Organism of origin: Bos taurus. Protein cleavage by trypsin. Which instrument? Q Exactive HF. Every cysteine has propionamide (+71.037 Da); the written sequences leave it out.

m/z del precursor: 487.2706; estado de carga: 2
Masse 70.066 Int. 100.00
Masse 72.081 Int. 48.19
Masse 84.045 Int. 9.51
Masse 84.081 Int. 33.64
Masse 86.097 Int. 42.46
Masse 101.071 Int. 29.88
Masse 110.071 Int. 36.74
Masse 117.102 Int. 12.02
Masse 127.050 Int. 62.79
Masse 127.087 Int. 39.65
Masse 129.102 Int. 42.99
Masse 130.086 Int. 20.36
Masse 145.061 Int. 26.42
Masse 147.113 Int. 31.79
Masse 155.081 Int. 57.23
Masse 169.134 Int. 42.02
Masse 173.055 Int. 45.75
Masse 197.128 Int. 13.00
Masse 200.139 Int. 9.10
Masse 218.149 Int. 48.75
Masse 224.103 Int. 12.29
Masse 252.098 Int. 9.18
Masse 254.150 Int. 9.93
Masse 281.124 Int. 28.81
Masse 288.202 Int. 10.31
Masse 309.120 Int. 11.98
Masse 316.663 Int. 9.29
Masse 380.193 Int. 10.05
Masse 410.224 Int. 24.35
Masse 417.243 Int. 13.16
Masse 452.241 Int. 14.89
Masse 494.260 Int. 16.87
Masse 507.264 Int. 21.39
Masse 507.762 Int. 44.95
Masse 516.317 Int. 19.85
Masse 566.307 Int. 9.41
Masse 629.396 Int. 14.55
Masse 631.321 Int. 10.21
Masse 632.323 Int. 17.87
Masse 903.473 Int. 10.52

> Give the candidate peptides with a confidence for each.
1. AGSELVELR 99%

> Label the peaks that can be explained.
{"V immonium": 72.081, "E-H2O immonium": 84.045, "L/I immonium": 86.097, "a2": 101.071, "y2": 288.202, "y3": 417.243, "y4": 516.317, "y5": 629.396}

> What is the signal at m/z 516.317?
Ion y4 is the peak at m/z 516.317: the last 4 residues (VELR), charge 1+.